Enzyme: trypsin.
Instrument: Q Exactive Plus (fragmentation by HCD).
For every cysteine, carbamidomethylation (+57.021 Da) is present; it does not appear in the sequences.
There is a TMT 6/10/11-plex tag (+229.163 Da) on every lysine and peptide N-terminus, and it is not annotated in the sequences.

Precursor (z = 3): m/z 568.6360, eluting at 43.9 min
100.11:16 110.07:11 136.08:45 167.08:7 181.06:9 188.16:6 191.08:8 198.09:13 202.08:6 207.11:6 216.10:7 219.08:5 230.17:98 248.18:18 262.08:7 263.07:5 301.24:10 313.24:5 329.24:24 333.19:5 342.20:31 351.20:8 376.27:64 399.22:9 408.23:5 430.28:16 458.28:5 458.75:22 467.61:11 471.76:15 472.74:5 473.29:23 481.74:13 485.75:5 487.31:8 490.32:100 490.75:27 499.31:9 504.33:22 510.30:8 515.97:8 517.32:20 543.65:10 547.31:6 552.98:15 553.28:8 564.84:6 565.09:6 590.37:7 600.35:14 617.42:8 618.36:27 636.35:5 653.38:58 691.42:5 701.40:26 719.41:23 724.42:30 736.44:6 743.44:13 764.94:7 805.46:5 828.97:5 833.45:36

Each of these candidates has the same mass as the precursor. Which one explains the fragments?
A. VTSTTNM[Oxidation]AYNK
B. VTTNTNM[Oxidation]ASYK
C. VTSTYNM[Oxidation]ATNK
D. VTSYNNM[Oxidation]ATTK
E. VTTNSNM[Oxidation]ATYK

Answer: A, VTSTTNM[Oxidation]AYNK.

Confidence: 99%
Identified fragments: imm Y at 136.08, internal M[Oxidation]A-CO at 191.08, internal TN-H2O at 198.09, internal TN at 216.10, internal M[Oxidation]A at 219.08, tag ion at 230.17, internal NM[Oxidation] at 262.08, a1+ at 301.24, b1+ at 329.24, y1+ at 376.27, b2+ at 430.28, y2-NH3+ at 473.29, y2+ at 490.32, b3-H2O+ at 499.31, b3+ at 517.32, prec-CH4SO+++ at 547.31, a4+ at 590.37, b4-H2O+ at 600.35, b4+ at 618.36, y3-NH3+ at 636.35, y3+ at 653.38, a5+ at 691.42, b5-H2O+ at 701.40, b5+ at 719.41, y4+ at 724.42, a6+ at 805.46, b6+ at 833.45